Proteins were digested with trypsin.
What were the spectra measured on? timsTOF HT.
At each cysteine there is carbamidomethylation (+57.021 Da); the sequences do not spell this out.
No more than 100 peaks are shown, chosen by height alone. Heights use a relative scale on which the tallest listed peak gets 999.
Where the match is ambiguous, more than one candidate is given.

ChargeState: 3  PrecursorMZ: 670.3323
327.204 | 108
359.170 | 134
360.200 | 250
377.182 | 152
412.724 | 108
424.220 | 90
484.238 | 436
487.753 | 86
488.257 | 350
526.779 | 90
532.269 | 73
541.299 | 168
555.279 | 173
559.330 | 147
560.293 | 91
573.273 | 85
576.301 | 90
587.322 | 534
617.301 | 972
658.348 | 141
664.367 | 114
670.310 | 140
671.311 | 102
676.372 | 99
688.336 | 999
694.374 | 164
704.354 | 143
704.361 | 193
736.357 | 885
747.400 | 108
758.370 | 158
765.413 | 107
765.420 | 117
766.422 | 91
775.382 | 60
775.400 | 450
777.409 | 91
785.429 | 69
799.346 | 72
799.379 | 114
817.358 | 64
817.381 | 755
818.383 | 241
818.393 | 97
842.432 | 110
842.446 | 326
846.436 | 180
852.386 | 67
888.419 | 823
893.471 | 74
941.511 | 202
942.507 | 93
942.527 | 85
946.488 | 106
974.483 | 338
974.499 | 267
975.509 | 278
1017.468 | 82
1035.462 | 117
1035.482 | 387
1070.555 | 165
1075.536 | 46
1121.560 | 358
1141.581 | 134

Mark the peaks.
[(360.200, "y(3) +GQR"), (488.257, "y(4) +Q"), (617.301, "y(5) +E"), (688.336, "y(6) +A"), (817.381, "y(7) +E"), (888.419, "y(8) +A"), (1035.482, "y(9) +F"), (541.299, "b(5)"), (704.361, "b(6) +Y"), (775.400, "b(7) +A"), (846.436, "b(8) +A"), (974.499, "b(9) +Q"), (1121.560, "b(10) +F"), (1017.468, "y(9)-H2O"), (573.273, "y(10)-H2O++"), (758.370, "b(7)-NH3"), (676.372, "a(6)"), (747.400, "a(7)"), (818.383, "y(7) iso1"), (975.509, "b(9) iso1")]

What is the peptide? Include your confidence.
LLAQDYAAQFAEAEQGQR (confident, 99%)

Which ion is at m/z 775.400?
It is b(7) at m/z 775.400: the first 7 residues (LLAQDYA), charge 1+.

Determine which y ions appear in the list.
y3, y4, y5, y6, y7, y8 and y9.

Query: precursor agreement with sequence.
The m/z calculates to 670.3289, so the error is +5.0 ppm.